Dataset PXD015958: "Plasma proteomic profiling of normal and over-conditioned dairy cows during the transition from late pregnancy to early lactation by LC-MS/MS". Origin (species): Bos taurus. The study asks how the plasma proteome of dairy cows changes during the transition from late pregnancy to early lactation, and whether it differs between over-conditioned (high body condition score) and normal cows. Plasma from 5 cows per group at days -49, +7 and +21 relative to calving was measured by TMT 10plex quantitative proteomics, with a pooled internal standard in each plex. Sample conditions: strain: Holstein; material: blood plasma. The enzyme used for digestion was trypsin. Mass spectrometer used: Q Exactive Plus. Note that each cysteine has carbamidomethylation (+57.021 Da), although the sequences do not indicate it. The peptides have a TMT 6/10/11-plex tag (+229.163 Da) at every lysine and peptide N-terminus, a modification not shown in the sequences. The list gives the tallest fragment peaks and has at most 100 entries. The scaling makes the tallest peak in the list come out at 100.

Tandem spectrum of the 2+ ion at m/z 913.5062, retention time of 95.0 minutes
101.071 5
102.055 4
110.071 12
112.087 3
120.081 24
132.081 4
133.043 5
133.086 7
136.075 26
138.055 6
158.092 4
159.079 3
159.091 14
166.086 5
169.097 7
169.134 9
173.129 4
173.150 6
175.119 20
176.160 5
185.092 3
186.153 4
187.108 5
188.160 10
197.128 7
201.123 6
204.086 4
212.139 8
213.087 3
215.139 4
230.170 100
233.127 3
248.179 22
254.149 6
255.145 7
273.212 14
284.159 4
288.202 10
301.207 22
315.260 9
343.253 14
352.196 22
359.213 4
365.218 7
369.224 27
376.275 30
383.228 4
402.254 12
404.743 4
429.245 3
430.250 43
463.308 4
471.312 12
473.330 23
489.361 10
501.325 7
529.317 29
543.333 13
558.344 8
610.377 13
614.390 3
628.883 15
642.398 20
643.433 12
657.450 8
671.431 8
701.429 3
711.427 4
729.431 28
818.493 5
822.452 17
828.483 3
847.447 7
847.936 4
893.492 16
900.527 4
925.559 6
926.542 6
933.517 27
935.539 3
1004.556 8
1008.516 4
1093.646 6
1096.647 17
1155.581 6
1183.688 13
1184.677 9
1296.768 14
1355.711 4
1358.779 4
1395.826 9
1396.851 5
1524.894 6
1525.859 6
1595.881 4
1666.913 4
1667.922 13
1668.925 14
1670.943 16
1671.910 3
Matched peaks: cleaved tag 230.17, y1 376.28, b6 933.52, F immonium 120.08, y5 822.45, y6 893.49, b1 343.25, y3 610.38, b2 471.31, a4 643.43, a1 315.26, b3 558.34, b4 671.43, b7 1004.56, y8 1155.58, Q immonium 101.07, b5 818.49, y2 463.31, y10 1355.71, y7 1008.52
Peptide candidates:
1. LQSLFDAPDFSK 0.99
Modified residues: only the fixed ones; Mass error: -2.7 ppm; Explained intensity: 30%; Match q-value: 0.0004; Observed mass: 1824.998 Da; Order not shown by the fragments: P8-D9
Another precursor seems to contribute: AEVLSPVVSVFVPPR [z=2] - y1 175.12, y3 369.22, b2 430.25, b3 529.32, b4 642.40, b5 729.43, y8 900.53, b7 925.56, y10 1096.65, y11 1183.69, y12 1296.77, y13 1395.83